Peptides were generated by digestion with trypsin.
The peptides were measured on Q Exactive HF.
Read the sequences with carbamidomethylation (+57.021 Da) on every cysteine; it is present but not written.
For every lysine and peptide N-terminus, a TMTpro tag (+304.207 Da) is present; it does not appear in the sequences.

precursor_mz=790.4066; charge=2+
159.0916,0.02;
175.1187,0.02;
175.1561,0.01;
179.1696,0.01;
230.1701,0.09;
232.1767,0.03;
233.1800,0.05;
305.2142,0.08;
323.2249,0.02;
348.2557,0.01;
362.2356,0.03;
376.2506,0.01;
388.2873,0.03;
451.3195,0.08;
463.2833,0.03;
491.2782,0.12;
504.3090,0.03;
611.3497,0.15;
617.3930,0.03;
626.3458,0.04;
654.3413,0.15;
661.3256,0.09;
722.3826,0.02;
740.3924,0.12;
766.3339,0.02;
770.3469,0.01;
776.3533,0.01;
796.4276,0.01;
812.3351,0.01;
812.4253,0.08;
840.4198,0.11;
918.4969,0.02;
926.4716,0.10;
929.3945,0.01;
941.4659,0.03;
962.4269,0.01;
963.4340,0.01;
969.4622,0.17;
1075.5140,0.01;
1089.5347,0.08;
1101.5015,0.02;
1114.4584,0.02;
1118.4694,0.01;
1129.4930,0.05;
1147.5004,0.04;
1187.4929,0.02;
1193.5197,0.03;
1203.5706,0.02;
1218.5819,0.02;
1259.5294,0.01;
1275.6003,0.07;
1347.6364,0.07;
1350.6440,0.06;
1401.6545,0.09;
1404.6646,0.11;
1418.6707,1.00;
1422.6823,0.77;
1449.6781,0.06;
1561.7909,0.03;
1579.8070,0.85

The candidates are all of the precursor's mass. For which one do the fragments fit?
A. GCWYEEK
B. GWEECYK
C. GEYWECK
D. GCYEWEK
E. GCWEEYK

Choose C, GEYWECK. How many b and y ions match? 4 for A, 4 for B, 12 for C, 4 for D and 4 for E.

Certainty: 0.99
Explained peaks:
1579.8070,p+
969.4622,b5+
654.3413,b3+
611.3497,y2+
740.3924,y3+
491.2782,b2+
840.4198,b4+
926.4716,y4+
305.2142,intact tag
1089.5347,y5+
812.4253,a4+
451.3195,y1+
1129.4930,b6+
626.3458,a3+
362.2356,b1+
941.4659,a5+
463.2833,a2+
1101.5015,a6+
722.3826,y3-H2O+
1218.5819,y6+
159.0916,immonium W